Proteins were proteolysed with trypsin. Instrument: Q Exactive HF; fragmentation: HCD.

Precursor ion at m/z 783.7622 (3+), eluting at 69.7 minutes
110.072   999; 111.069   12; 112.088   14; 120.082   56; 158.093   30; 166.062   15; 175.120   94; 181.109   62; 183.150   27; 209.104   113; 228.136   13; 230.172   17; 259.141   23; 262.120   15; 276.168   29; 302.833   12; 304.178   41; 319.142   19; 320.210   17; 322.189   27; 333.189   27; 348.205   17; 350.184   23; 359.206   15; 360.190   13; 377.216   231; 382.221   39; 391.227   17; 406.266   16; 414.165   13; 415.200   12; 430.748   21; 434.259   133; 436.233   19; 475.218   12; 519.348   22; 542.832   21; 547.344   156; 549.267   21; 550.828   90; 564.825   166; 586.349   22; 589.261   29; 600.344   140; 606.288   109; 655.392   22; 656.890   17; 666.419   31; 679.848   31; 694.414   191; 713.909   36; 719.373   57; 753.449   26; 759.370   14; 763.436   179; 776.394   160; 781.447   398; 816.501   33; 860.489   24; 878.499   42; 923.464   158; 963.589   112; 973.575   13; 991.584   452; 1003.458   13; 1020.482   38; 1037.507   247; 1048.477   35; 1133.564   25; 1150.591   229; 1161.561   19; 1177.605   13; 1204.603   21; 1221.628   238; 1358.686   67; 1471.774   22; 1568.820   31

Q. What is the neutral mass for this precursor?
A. Using (m/z − 1.00728) × 3, the mass is 2348.265 Da.

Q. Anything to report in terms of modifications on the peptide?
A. Yes. To be listed: a TMTpro tag on the N-terminus.

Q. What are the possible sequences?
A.
1. (tmtpro)-ELFSPLHALNFGIGGDTTR: firm

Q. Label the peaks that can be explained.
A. 175.120 = y1, 276.168 = y2, 377.216 = y3, 549.267 = y5, 606.288 = y6, 719.373 = y7, 360.190 = y7²⁺, 776.394 = y8, 923.464 = y9, 1037.507 = y10, 1150.591 = y11, 1221.628 = y12, 1358.686 = y13, 679.848 = y13²⁺, 1471.774 = y14, 1568.820 = y15, 434.259 = b1, 547.344 = b2, 694.414 = b3, 781.447 = b4, 878.499 = b5, 991.584 = b6, 564.825 = b7²⁺, 600.344 = b8²⁺, 656.890 = b9²⁺, 713.909 = b10²⁺, 158.093 = y1-NH3, 259.141 = y2-NH3, 359.206 = y3-H2O, 475.218 = y4-NH3, 589.261 = y6-NH3, 759.370 = y8-NH3, 1020.482 = y10-NH3, 1133.564 = y11-NH3, 1204.603 = y12-NH3, 763.436 = b4-H2O, 860.489 = b5-H2O, 973.575 = b6-H2O, 406.266 = a1, 519.348 = a2, 666.419 = a3, 753.449 = a4, 963.589 = a6, 181.109 = HA-CO internal, 209.104 = HA internal, 228.136 = LN internal, 262.120 = NF internal, 319.142 = NFG internal, 322.189 = LHA internal, 348.205 = PLH internal, 436.233 = HALN internal, 110.072 = Imm-H, 112.088 = Imm-R-NH3, 120.082 = Imm-F

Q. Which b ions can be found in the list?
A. b1, b2, b3, b4, b5, b6, b7, b8, b9 and b10.